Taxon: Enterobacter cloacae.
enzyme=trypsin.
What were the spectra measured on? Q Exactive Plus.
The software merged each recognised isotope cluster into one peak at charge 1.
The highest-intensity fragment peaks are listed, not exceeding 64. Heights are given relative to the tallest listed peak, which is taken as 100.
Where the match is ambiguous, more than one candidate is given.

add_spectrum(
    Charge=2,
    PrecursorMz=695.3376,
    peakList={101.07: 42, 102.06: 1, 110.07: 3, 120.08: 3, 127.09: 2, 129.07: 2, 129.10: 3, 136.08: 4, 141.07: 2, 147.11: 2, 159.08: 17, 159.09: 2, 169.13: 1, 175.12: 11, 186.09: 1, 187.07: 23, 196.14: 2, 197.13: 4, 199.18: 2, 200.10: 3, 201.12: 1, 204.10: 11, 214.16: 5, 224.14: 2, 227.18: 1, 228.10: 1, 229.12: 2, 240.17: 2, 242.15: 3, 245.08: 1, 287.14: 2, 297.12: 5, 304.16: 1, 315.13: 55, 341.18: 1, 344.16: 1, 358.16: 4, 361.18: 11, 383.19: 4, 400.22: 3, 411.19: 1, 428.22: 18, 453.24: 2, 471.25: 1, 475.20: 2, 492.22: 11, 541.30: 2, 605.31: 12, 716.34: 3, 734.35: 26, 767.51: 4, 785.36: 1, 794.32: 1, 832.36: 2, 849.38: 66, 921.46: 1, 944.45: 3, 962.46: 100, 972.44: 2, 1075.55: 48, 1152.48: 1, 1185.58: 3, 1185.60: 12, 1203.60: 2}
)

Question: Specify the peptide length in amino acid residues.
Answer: The peptide is 12 residues long.

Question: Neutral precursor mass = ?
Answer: It is 1388.661 Da, since (m/z − 1.00728) × 2 gives that value.

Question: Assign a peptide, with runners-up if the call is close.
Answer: DAQIIDELMGER (99%)

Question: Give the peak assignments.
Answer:
101.07 imm(Q)
102.06 imm(E)
159.08 a2
175.12 y1
187.07 b2
199.18 internal-II-CO
200.10 internal-AQ
201.12 internal-ID-CO
214.16 internal-QI-CO
227.18 internal-II
229.12 internal-ID
242.15 internal-QI
245.08 internal-DE
287.14 a3
297.12 b3-H2O
304.16 y2
315.13 b3
344.16 y3-NH3
358.16 internal-IDE
361.18 y3
400.22 a4
411.19 b4-NH3
428.22 b4
471.25 internal-IIDE
492.22 y4
541.30 b5
605.31 y5
716.34 y6-H2O
734.35 y6
785.36 b7
832.36 y7-NH3
849.38 y7
944.45 y8-H2O
962.46 y8
1075.55 y9
1185.60 y10-H2O
1203.60 y10

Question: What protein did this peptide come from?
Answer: Polyribonucleotide nucleotidyltransferase (pnp, A0ABD0BLY5), residues 361 to 372.

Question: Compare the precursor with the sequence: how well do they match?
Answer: A theoretical m/z of 695.3376 puts the error at 0.0 ppm.

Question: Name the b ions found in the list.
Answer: b2, b3, b4, b5 and b7.

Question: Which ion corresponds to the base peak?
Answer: The peak at m/z 962.46 belongs to y8, i.e. the last 8 residues (IDELMGER), charge 1+.